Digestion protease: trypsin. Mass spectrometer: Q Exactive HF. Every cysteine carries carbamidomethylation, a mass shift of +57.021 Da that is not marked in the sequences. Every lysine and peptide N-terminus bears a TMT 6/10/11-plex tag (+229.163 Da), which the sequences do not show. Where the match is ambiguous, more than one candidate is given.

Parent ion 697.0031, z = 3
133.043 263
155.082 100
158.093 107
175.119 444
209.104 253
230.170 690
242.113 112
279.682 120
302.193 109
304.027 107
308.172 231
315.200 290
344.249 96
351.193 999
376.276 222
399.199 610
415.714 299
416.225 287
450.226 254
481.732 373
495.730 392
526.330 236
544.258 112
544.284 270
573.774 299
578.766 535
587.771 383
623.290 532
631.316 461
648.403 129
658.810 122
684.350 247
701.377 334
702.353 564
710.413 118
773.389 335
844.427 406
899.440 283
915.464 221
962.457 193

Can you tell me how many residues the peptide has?
It has 19 residues.

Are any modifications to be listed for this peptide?
No, none to report.

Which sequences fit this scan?
RAEDECPSAAAASGAPGSR [99%]

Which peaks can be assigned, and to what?
351.193: b4++
230.170: cleaved tag
399.199: y4-NH3
702.353: y8
578.766: b8-H2O++
623.290: b9++
631.316: y7
175.119: y1
844.427: y10
495.730: b6++
587.771: b8++
773.389: y9
701.377: b4
415.714: b5++
416.225: y4
544.284: y6
133.043: immonium C(cam)
684.350: b4-NH3
915.464: y11
658.810: b10++
242.113: int PGS
544.258: b7++
158.093: y1-NH3
155.082: int PG

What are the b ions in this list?
b4, b5, b6, b7, b8, b9 and b10.

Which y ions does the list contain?
y1, y4, y6, y7, y8, y9, y10 and y11.